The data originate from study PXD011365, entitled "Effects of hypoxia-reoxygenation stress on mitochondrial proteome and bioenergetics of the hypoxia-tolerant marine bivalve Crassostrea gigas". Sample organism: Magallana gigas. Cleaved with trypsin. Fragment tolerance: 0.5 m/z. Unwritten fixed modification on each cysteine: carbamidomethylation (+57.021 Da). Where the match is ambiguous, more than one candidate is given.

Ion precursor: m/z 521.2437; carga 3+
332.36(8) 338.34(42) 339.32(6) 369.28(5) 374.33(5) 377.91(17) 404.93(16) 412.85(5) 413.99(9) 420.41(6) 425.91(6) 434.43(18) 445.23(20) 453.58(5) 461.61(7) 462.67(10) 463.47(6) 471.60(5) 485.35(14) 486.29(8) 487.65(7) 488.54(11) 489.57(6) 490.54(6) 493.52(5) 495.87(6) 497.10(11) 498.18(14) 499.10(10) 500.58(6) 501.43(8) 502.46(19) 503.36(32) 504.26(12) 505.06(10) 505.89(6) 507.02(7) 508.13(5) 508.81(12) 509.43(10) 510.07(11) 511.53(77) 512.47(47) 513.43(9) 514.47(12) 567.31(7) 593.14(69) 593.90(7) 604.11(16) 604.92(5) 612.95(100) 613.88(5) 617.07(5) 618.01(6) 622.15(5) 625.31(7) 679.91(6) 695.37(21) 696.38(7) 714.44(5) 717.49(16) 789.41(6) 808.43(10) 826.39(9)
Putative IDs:
  KAQCHELGANDYR (99%)
Monoisotopic mass: 1560.7103 Da
Matched intensity: 33%
Backbone bonds with an ion: 8 of 12
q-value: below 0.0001
Precursor neutral mass: 1560.709 Da
Order not shown by the fragments: A2-Q3, G8-A9, N10-D11, Y12-R13
Labelled peaks:
338.34 y2
377.91 b6++
404.93 y7++
434.43 b7++
488.54 b4
567.31 y4
604.11 b11-H2O++
612.95 b11++
618.01 y10++
625.31 b5
695.37 y6
696.38 y6 iso1
717.49 y12++
808.43 y7